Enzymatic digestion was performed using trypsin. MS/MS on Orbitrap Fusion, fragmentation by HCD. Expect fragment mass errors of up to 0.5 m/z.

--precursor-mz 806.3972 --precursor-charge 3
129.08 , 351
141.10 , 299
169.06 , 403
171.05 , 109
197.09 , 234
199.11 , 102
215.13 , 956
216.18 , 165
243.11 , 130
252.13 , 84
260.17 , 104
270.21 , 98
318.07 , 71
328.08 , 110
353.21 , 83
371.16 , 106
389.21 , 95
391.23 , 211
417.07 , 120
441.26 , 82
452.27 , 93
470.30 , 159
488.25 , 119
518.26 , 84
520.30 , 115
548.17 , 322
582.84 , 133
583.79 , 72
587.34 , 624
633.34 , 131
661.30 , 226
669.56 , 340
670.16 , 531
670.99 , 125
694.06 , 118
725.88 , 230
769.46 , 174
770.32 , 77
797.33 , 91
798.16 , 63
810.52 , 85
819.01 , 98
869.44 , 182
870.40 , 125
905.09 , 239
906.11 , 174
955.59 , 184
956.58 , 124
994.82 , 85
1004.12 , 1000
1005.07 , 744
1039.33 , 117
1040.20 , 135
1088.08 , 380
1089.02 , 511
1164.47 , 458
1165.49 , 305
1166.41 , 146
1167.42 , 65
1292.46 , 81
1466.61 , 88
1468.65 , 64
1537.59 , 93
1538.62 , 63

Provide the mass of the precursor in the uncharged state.
Subtract 1.00728 from the m/z and multiply the result by 3: 2416.170 Da.

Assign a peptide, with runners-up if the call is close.
EIPAPTATVASSKPSMSEDELEK [high, 99%]

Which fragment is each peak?
389.21 -> y3 | 518.26 -> y4 | 633.34 -> y5 | 1164.47 -> y10 | 582.84 -> y10^2 | 1292.46 -> y11 | 1466.61 -> y13 | 1537.59 -> y14 | 769.46 -> y14^2 | 819.01 -> y15^2 | 869.44 -> y16^2 | 905.09 -> y17^2 | 955.59 -> y18^2 | 1004.12 -> y19^2 | 669.56 -> y19^3 | 1039.33 -> y20^2 | 1088.08 -> y21^2 | 725.88 -> y21^3 | 243.11 -> b2 | 391.23 -> b8^2 | 129.08 -> y1-18 | 371.16 -> y3-18 | 215.13 -> a2 | 1165.49 -> y10+i | 1538.62 -> y14+i

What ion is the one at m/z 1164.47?
The ion at m/z 1164.47 is y10, corresponding to the last 10 residues (PSMSEDELEK), charge 1+.

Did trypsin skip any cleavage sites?
No missed sites.

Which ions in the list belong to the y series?
y3, y4, y5, y10, y11, y13, y14, y15, y16, y17, y18, y19, y20 and y21.

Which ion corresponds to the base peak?
Peak at m/z 1004.12, assigned y19^2: the last 19 residues (PTATVASSKPSMSEDELEK), charge 2+.